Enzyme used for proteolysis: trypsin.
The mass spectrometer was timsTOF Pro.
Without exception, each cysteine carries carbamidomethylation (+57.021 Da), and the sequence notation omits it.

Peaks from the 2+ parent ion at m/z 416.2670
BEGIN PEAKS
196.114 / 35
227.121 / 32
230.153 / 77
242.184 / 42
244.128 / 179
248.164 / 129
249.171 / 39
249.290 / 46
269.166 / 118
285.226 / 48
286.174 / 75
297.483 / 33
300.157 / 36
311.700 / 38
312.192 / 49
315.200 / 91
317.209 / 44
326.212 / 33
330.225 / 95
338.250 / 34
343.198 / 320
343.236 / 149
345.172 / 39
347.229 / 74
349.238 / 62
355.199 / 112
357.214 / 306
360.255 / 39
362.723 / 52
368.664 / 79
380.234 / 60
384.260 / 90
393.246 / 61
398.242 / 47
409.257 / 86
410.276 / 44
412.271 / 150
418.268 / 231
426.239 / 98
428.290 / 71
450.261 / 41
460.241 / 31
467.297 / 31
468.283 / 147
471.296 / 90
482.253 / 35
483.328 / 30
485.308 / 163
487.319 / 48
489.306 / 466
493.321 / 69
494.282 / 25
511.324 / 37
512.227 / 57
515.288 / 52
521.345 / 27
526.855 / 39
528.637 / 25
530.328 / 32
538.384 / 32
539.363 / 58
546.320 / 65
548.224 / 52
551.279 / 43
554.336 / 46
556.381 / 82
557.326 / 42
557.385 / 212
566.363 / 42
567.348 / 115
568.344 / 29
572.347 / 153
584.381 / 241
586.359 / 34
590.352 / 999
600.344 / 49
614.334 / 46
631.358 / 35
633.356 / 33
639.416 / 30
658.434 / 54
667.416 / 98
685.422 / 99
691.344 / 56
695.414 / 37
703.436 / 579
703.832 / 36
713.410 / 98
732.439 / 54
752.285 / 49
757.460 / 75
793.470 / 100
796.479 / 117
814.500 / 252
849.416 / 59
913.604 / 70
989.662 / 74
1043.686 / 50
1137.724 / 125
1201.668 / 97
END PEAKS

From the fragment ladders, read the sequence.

The neutral mass calculated from the precursor m/z 416.2670 and charge 2+ is 830.519 Da.

y ladder, read from the C-terminal end, beginning with water plus a proton (19.018):
y2 248.164: +229.146 = tentatively K + T, order unknown
y3 347.229: +99.065 = V
y4 418.268: +71.039 = A
y5 489.306: +71.038 = A
y6 590.352: +101.046 = T
y7 703.436: +113.084 = L/I
What remains between the final y ion and the whole peptide (MH+)? 128.09 = K

For the b series, read from the N-terminus and start from a proton (1.007):
b2 242.184: +241.177 = tentatively K + L/I, order unknown
b3 343.236: +101.052 = T
b5 485.308: +142.072 = a gap consistent with A + A
b6 584.381: +99.073 = V
b7 685.422: +101.041 = T
Last b -> MH+ - H2O (whole peptide): 128.09 = K

Answer: the peptide is KLTAAVTK, with calculated mass 830.523 Da. Telling L from I takes more than these masses.

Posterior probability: 99%
Fragment matches: y6 = 590.352, y7 = 703.436, y5 = 489.306, int(TAAV) = 343.198, int(LTAA) = 357.214, b6 = 584.381, y4 = 418.268, int(TAA) = 244.128, b5 = 485.308, y6-18 = 572.347, b3 = 343.236, b5-17 = 468.283, y2 = 248.164, b6-17 = 567.348, b7 = 685.422, b7-18 = 667.416, y5-18 = 471.296, a6 = 556.381, y2-18 = 230.153, int(LTA) = 286.174, y3 = 347.229, b2 = 242.184, b6-18 = 566.363, b3-17 = 326.212, b5-18 = 467.297